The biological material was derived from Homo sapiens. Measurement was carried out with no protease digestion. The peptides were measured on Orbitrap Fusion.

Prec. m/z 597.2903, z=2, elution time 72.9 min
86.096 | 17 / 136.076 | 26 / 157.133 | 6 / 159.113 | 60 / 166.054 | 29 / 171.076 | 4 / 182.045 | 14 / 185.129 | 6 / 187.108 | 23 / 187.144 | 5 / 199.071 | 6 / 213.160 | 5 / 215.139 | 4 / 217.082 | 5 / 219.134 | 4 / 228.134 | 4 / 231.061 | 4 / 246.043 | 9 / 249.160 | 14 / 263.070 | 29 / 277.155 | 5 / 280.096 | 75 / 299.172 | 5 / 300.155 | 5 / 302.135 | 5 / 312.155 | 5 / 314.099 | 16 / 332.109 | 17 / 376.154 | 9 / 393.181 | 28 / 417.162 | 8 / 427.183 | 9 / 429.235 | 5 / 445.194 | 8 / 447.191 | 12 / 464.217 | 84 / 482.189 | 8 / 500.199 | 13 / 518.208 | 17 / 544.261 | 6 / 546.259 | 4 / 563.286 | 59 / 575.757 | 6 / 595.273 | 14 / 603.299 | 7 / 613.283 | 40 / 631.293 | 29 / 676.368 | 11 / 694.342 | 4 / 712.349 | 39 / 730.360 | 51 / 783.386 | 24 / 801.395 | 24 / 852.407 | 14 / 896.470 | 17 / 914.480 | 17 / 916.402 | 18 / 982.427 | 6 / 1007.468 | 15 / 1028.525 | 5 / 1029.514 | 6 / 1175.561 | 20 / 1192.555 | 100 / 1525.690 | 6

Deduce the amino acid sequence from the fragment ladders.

Precursor (2+) at m/z 597.2903: neutral mass 1192.566 Da.

The y series is read from the C-terminus and starts from water plus a proton (19.018):
y1 166.054: +147.036 = M(+15.99)
y2 280.096: +114.042 = N
y3 393.181: +113.085 = L/I
y4 464.217: +71.036 = A
y5 563.286: +99.069 = V
y6 676.368: +113.082 = L/I
y? 1007.468: +331.100 = a stretch that the mass alone does not identify
Gap between the last y ion and the whole peptide (MH+): 186.11 = possibly S + V

b ions, from the N-terminus, starting at a proton (1.007):
b2 187.108: +186.101 = possibly S + V
b3 302.135: +115.027 = D
b4 417.162: +115.027 = D
b5 518.208: +101.046 = T
b6 631.293: +113.085 = L/I
b7 730.360: +99.067 = V
b8 801.395: +71.035 = A
b9 914.480: +113.085 = L/I
b10 1028.525: +114.045 = N
What remains between the final b ion and the whole peptide (MH+, less water)? 147.04 = M(+15.99)

These singly charged ions give only part of the sequence: {186.101}DDTLVALNM[Oxidation]. I and L are not distinguished.

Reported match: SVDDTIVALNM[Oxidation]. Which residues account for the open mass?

186.101 = SV (calculated 186.100)
The whole peptide comes to 1192.565 Da, against 1192.566 measured.

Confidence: firm, 99%
Interpreted peaks: {"immonium L/I": 86.096, "internal AL-CO": 157.133, "a2": 159.113, "y1": 166.054, "internal AL": 185.129, "b2": 187.108, "internal TI-CO": 187.144, "internal DT-H2O": 199.071, "internal IV": 213.160, "internal TI": 215.139, "internal DT": 217.082, "internal LN": 228.134, "internal DD": 231.061, "y2-NH3": 263.070, "y2": 280.096, "internal ALN": 299.172, "b3": 302.135, "internal DDT-H2O": 314.099, "internal DDT": 332.109, "y3-NH3": 376.154, "y3": 393.181, "b4": 417.162, "internal DTIV": 429.235, "internal DDTI": 445.194, "y4-NH3": 447.191, "y4": 464.217, "b5-H2O": 500.199, "b5": 518.208, "y5-NH3": 546.259, "y5": 563.286, "a6": 603.299, "b6-H2O": 613.283, "b6": 631.293, "y6": 676.368, "b7-H2O": 712.349, "b7": 730.360, "b8-H2O": 783.386, "b8": 801.395, "b9-H2O": 896.470, "b9": 914.480, "y9": 1007.468, "b10": 1028.525}